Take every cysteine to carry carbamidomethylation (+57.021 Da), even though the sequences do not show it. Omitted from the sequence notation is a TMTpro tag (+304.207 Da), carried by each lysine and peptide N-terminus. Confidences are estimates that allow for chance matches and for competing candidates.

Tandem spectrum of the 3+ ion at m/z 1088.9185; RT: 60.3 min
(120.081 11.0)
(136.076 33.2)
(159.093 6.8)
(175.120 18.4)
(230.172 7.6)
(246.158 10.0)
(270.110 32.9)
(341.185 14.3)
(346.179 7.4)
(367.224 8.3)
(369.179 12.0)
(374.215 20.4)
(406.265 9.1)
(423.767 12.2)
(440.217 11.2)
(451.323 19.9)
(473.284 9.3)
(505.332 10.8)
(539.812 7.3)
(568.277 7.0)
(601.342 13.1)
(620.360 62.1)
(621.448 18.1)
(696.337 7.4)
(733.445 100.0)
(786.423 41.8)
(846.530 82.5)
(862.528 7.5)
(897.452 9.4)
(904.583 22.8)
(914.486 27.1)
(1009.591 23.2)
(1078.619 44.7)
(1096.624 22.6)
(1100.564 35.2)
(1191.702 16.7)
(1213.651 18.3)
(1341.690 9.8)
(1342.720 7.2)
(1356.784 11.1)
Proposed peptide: TVDLLYSIFPGDVAQQLWQGQQVQAR
Confidence in the match: almost certain, 99%
PTMs: only the fixed ones
Elemental formula: C142[13C]7H231N37[15N]2O43
Mass error: +2.2 ppm
Explained intensity: 84%
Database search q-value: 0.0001
Source protein: Guanylate cyclase soluble subunit alpha-2 (Gucy1a2, F8VQK3)
Protein's organism: Mus musculus
Order not fixed by the main ion series: I8-F9, P10-Q15, G20-Q21
Fragment assignments: 120.081 imm. F, 136.076 imm. Y, 159.093 imm. W, 175.120 y1, 246.158 y2, 270.110 PGD internal, 369.179 PGDV internal, 374.215 y3, 406.265 b1, 440.217 PGDVA internal, 473.284 y4, 505.332 b2, 568.277 PGDVAQ internal, 601.342 y5, 620.360 b3, 733.445 b4, 786.423 y7, 846.530 b5, 897.452 y8-NH3, 914.486 y8, 1009.591 b6, 1078.619 b7-H2O, 1096.624 b7, 1100.564 y9, 1191.702 b8-H2O, 1213.651 y10, 1341.690 y11, 1356.784 b9

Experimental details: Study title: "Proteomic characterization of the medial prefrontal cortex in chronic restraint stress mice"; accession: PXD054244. Sample organism: Mus musculus. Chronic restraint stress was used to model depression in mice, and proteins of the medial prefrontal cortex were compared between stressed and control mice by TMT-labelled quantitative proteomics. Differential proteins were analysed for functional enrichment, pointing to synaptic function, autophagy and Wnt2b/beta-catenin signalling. Experimental condition: material: medial prefrontal cortex. Digestion protease: trypsin. Run on Orbitrap Fusion Lumos.